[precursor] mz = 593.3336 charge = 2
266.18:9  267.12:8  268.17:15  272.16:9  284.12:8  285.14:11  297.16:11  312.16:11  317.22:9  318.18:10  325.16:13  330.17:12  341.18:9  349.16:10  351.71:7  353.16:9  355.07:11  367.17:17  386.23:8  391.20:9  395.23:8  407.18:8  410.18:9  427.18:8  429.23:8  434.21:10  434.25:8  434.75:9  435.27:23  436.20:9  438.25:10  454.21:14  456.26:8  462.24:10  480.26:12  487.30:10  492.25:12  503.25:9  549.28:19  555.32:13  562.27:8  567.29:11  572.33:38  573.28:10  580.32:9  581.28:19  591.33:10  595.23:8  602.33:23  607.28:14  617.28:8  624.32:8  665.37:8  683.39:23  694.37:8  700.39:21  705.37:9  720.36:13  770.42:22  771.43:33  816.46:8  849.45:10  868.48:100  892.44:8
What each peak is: 435.27 y3 +FIR; 572.33 y4 +H; 700.39 y5 +Q; 771.43 y6 +A; 386.23 y6^2+; 868.48 y7 +P; 434.75 y7^2+; 318.18 b3 +AFV; 268.17 VPA internal; 297.16 PAQ internal; 434.21 PAQH internal; 581.28 PAQHF internal; 694.37 PAQHFI internal
Hits:
  AFVPAQHFIR	very high, 99%
Elemental formula: C57H84N16O12
Calculated mass: 1184.6455 Da
Backbone bonds with an ion: 5 of 9
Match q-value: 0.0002
Residues the ladder does not order: A1-V3, F8-R10

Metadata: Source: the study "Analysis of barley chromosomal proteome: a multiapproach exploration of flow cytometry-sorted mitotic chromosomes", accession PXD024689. The sample originates from Hordeum vulgare. Sample conditions: strain: Morex. The digesting enzyme was trypsin. The instrument was maXis.